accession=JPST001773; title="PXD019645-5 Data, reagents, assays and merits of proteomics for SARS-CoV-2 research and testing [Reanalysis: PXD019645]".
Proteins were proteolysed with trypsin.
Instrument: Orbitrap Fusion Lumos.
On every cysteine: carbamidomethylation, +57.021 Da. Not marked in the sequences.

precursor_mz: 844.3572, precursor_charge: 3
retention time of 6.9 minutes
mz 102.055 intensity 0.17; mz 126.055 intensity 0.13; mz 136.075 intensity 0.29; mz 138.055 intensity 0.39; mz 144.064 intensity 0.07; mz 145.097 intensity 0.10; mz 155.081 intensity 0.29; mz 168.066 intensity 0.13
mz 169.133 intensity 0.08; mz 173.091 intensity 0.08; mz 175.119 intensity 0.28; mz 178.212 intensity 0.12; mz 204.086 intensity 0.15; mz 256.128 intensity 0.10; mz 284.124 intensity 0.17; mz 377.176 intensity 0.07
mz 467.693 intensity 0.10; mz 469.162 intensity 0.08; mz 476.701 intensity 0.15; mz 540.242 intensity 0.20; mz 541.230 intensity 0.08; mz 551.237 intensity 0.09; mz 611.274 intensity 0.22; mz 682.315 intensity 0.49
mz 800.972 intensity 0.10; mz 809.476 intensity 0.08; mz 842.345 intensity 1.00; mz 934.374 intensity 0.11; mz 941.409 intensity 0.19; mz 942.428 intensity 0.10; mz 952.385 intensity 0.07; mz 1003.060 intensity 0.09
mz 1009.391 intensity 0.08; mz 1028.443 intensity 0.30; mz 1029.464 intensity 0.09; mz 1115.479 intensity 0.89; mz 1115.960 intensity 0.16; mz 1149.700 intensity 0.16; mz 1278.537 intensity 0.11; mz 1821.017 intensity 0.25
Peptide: ATEPVCGHNGETYSSVCAAYSDR
Match confidence: secure
Modifications: only the fixed ones
Molecular formula: C103H155N31O40S2
Calculated monoisotopic mass: 2530.0489 Da
Precursor mass error: +0.3 ppm
Order taken from the database: A1-T2, E3-T12, S21-D22
Fragment ions: 175.119 -> y1, 377.176 -> y3, 540.242 -> y4, 611.274 -> y5, 682.315 -> y6, 842.345 -> y7, 941.409 -> y8, 1028.443 -> y9, 1115.479 -> y10, 1278.537 -> y11, 173.091 -> b2, 155.081 -> b2-H2O, 284.124 -> b3-H2O, 952.385 -> b18-NH3++, 145.097 -> a2, 469.162 -> int. CGHN, 551.237 -> int. PVCGH, 102.055 -> immonium E, 136.075 -> immonium Y